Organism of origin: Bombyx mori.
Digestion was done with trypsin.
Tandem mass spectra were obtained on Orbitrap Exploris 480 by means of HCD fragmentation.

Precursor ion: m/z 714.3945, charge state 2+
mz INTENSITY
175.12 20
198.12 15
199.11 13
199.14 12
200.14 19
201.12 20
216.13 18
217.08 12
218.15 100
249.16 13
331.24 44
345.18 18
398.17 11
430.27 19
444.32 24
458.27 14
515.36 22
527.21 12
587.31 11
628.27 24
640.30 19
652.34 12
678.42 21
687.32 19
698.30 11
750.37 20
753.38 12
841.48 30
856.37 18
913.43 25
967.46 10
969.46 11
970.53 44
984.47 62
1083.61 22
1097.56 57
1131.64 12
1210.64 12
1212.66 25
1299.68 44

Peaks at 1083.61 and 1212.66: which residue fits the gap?
Between the peaks lies a gap of 129.05, matching glutamate (E), for which the residue mass is 129.04.

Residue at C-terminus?
Lysine, K.

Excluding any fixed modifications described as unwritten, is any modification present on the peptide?
No, nothing to report.

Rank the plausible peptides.
#1 KSEIEYYALLAK - 0.99

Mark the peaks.
218.15 y2, 331.24 y3, 444.32 y4, 515.36 y5, 678.42 y6, 841.48 y7, 970.53 y8, 1083.61 y9, 1212.66 y10, 1299.68 y11, 216.13 b2, 345.18 b3, 458.27 b4, 587.31 b5, 750.37 b6, 913.43 b7, 984.47 b8, 1097.56 b9, 1210.64 b10, 200.14 y2-H2O, 201.12 y2-NH3, 198.12 b2-H2O, 199.11 b2-NH3, 430.27 a4, 217.08 internal SE, 398.17 internal YYA, 527.21 internal EYYA

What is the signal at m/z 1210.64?
The ion b10 gives the peak at m/z 1210.64; it corresponds to the first 10 residues (KSEIEYYALL), charge 1+.

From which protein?
Large ribosomal subunit protein eL30 (RpL30, Q5UAQ8), residues 57 to 68.